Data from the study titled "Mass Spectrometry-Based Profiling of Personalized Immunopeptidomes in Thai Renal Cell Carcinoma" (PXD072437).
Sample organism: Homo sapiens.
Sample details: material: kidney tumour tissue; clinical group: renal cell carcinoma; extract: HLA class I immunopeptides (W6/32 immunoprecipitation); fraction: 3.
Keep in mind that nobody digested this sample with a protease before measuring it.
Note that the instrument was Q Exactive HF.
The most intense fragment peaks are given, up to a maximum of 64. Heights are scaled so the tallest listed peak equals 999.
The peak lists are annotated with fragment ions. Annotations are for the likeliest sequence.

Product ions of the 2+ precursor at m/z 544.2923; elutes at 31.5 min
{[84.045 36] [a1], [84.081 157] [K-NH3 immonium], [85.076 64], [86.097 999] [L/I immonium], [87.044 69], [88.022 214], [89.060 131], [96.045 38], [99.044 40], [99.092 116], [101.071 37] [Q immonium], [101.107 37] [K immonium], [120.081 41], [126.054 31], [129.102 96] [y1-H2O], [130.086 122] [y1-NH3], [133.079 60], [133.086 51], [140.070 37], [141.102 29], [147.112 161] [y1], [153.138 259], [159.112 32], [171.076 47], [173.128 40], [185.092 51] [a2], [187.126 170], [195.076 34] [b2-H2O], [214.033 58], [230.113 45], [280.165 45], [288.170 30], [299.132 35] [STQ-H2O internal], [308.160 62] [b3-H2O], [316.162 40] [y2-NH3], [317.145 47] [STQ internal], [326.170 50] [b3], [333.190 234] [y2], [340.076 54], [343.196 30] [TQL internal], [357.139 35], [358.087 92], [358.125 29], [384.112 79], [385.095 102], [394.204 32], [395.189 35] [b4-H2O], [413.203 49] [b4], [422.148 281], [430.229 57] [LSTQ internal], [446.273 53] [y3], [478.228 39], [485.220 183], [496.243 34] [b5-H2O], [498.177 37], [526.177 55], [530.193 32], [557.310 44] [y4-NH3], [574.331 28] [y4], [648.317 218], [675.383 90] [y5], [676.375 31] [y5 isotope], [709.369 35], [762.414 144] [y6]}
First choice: [Gln->pyro-Glu]-QTLSTQLWK
Estimated probability: 0.99
PTMs: cyclisation to pyroglutamate on the N-terminus
Chemical formula: C50H78N12O15
Calculated monoisotopic mass: 1086.5710 Da
Precursor mass error: -0.8 ppm
Bond coverage: 6 of 8
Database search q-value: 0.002
Protein match: Stromal membrane-associated protein 1 (SMAP1, Q8IYB5)
Position in protein: 459-467
Measured neutral mass: 1086.570 Da